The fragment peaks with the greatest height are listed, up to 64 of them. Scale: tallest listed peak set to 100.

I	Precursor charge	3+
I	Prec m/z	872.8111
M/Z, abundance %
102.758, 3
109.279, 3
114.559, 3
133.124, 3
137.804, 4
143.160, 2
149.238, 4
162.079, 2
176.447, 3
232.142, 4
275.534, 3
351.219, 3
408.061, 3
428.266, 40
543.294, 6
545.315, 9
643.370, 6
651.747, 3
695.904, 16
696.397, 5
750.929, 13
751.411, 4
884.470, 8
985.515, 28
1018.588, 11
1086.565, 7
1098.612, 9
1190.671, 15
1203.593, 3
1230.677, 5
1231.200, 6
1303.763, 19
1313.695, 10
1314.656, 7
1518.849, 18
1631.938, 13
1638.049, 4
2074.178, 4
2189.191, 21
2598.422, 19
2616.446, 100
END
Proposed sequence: (+229.16)-K(+229.16)AC(+71.04)ADATLSQITNNIDPVGR
Probability: 0.99
Lower-ranked matches: none close
Chemical formula: C105[13C]8H192N30[15N]2O36S
Calculated mass: 2615.4107 Da
Share of listed intensity explained: 78%
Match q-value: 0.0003
Protein's organism: Mus musculus
Marked peaks: {"y2+": 232.142, "y4+": 428.266, "y5+": 543.294, "b6++": 545.315, "b9++": 695.904, "b10-H2O++": 750.929, "b10-NH3++": 751.411, "y8+": 884.470, "y9+": 985.515, "b5+": 1018.588, "y10+": 1098.612, "b7+": 1190.671, "b8+": 1303.763, "y12+": 1313.695, "b10+": 1518.849, "b11+": 1631.938, "b15+": 2074.178, "b16+": 2189.191, "p+": 2616.446}

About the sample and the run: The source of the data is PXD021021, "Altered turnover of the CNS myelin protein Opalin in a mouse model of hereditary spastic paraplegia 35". The sample originates from Mus musculus. Experimental condition: material: brain myelin; mixed conditions: wild type and FA2H knockout at 6, 13 and 17 months. Digestion: trypsin. Mass spectrometer used: LTQ Orbitrap Velos. Processing: isotope clusters collapsed and converted to charge 1; other peaks left as measured.